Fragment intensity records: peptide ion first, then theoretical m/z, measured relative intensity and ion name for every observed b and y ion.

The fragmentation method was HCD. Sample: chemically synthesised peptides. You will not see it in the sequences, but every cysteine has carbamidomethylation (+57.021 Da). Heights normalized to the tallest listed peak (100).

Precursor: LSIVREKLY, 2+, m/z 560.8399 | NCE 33
182.081 35 y(1)+
201.123 26 b(2)+
295.165 25 y(2)+
314.207 4 b(3)+
404.240 2 y(6)++
413.761 19 b(7)++
423.260 4 y(3)+
460.782 17 y(7)++
470.303 84 b(8)++
504.298 28 y(8)++
569.377 7 b(5)+
698.420 10 b(6)+
708.404 19 y(5)+
807.472 51 y(6)+
826.515 100 b(7)+
920.556 47 y(7)+
939.599 19 b(8)+
1007.588 75 y(8)+

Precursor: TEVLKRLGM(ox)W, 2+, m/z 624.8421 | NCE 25
205.097 13 y(1)+
231.098 72 b(2)+
330.166 52 b(3)+
352.133 8 y(2)+
409.154 5 y(3)+
443.250 10 b(4)+
460.263 17 y(7)++
509.797 100 y(8)++
522.238 9 y(4)+
522.797 38 b(9)++
574.318 15 y(9)++
678.339 36 y(5)+
727.446 19 b(6)+
806.434 49 y(6)+
840.530 16 b(7)+
897.552 10 b(8)+
919.518 59 y(7)+
1018.587 39 y(8)+

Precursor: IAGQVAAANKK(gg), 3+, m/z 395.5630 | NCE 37
185.128 71 b(2)+
242.150 24 b(3)+
261.156 57 y(1)+
370.208 59 b(4)+
389.251 100 y(2)+
469.277 16 b(5)+
503.294 41 y(3)+
574.331 42 y(4)+
645.368 48 y(5)+
716.405 43 y(6)+
815.473 14 y(7)+

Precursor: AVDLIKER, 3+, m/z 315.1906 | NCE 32
171.113 6 b(2)+
175.119 100 y(1)+
273.174 7 y(4)++
286.140 8 b(3)+
304.162 22 y(2)+
387.229 8 y(6)++
432.257 100 y(3)+
545.341 86 y(4)+
658.425 25 y(5)+
773.452 24 y(6)+

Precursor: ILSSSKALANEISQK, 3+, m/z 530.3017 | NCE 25
227.175 14 b(2)+
362.203 3 y(3)+
475.287 2 y(4)+
594.833 3 y(11)++
604.330 1 y(5)+
638.349 5 y(12)++
681.865 100 y(13)++
718.373 3 y(6)+
738.407 20 y(14)++
789.410 3 y(7)+
902.494 2 y(8)+
973.531 3 y(9)+

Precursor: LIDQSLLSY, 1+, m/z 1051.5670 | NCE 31
182.081 5 y(1)+
227.175 46 b(2)+
269.113 11 y(2)+
342.202 36 b(3)+
382.197 3 y(3)+
470.261 21 b(4)+
557.293 100 b(5)+
670.377 38 b(6)+
783.461 5 b(7)+
870.493 3 b(8)+